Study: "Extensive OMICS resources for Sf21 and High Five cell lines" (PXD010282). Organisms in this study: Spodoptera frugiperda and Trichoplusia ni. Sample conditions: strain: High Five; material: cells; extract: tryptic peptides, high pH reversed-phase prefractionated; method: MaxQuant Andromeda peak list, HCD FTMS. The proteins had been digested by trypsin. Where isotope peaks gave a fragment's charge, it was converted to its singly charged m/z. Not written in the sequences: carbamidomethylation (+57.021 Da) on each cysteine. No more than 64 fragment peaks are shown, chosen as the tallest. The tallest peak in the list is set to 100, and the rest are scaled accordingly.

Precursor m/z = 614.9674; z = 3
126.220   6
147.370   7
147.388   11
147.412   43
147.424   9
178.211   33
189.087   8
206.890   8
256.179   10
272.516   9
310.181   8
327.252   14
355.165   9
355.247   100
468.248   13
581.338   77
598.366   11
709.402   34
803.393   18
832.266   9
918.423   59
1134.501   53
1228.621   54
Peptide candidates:
  RVVPEQSEDSTFGTYK (prob. 99%)
Modified residues: none; Theoretical neutral mass: 1841.8796 Da; Bond coverage: 8 of 15; Source protein: 6-phosphogluconolactonase (LOC113503107, A0A7E5WIW6); Location: 69-84; Taxon: Trichoplusia ni; Order not shown by the fragments: R1-V2, P4-E5, S7-E8, S10-F12, G13-T14, Y15-K16
Assignments: internal ST (189.087), b2 (256.179), y2 (310.181), a3 (327.252), internal PEQ (355.165), b3 (355.247), y4 (468.248), b5 (581.338), b6 (709.402), y7 (803.393), y8 (918.423), y10 (1134.501)